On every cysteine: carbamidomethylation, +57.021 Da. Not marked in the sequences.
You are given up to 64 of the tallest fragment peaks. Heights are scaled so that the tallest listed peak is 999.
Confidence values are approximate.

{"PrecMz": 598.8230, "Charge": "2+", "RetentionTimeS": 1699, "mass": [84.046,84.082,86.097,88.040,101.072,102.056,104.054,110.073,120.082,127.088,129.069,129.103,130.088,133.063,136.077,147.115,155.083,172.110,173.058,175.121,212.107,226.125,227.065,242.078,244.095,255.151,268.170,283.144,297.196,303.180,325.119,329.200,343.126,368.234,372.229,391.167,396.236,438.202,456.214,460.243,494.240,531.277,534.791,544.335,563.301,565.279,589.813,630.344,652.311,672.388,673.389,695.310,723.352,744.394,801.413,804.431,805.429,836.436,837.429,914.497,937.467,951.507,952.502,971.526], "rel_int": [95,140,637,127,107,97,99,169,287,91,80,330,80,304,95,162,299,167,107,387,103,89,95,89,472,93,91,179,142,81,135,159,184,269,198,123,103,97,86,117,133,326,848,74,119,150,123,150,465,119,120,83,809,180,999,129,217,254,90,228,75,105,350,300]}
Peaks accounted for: y1 at 175.12 | y3 at 329.20 | y4 at 460.24 | y5 at 531.28 | y6 at 630.34 | y7 at 744.39 | y8 at 801.41 | y9 at 914.50 | y10 at 971.53 | y11 2+ at 534.79 | y12 2+ at 563.30 | b2 at 129.07 | b3 at 226.13 | b4 at 283.14 | y2-NH3 at 255.15 | a2 at 101.07 | precursor-H2O 2+ at 589.81 | int GPG at 212.11 | int PGL at 268.17 | immonium L/I at 86.10 | immonium M at 104.05
Interpretation: AGPGLGNVAMGPR (prob. 99%)
PTMs: none; Monoisotopic mass: 1195.6132 Da; Precursor error: +15.3 ppm; Matched intensity: 41%; Backbone bonds with an ion: 11 of 12; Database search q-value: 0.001; Species: Homo sapiens; Observed mass: 1195.631 Da; Residues the ladder does not order: G11-P12

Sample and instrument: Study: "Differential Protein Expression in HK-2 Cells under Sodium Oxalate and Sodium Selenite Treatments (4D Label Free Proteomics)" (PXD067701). The sample derives from Homo sapiens. Experimental condition: strain: HK-2; material: cells. For digestion, trypsin was used. Spectra from Q Exactive, fragmentation method HCD.